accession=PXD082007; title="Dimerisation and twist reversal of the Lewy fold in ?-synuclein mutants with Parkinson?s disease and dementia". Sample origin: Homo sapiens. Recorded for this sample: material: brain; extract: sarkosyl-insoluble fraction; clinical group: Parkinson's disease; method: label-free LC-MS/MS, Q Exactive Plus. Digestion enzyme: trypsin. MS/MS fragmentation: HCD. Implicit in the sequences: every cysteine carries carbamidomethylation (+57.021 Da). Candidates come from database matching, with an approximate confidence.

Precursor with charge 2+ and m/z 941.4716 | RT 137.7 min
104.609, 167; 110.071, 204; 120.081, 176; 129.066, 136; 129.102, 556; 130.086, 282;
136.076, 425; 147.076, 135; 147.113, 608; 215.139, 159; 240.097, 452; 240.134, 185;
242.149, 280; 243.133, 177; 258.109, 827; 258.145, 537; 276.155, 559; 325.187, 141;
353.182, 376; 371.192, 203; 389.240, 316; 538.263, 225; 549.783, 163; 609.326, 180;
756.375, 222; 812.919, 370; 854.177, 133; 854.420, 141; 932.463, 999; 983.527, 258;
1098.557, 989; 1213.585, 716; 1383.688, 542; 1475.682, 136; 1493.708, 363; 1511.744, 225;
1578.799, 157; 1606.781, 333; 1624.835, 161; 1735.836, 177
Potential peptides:
1) EQLQGLN[Deamidated]DRFAGYIEK	99%
Modifications: deamidation on N7
Elemental formula: C83H128N22O28
Calculated monoisotopic mass: 1880.9268 Da
Cleavages seen: 10 of 15
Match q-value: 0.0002
From protein: Neurofilament medium polypeptide (NEFM, P07197)
Precursor neutral mass: 1880.929 Da
Order not fixed by the main ion series: E1-Q2, G5-L6, R9-A11, G12-Y13
Interpreted peaks: 120.081: immonium F; 129.066: int AG; 129.102: y(1)-H2O; 130.086: y(1)-NH3; 136.076: immonium Y; 147.113: y(1); 215.139: int IE-CO; 240.097: b(2)-H2O; 242.149: int QL; 243.133: int IE; 258.109: b(2); 258.145: y(2)-H2O; 276.155: y(2); 353.182: b(3)-H2O; 371.192: b(3); 389.240: y(3); 538.263: b(5)-H2O; 549.783: y(9)^2; 609.326: y(5); 756.375: y(13)^2; 812.919: y(14)^2; 932.463: parent-H2O^2; 983.527: y(8); 1098.557: y(9); 1213.585: y(10); 1383.688: y(12); 1475.682: b(13)-H2O; 1493.708: b(13); 1511.744: y(13); 1578.799: a(14); 1606.781: b(14); 1624.835: y(14); 1735.836: b(15)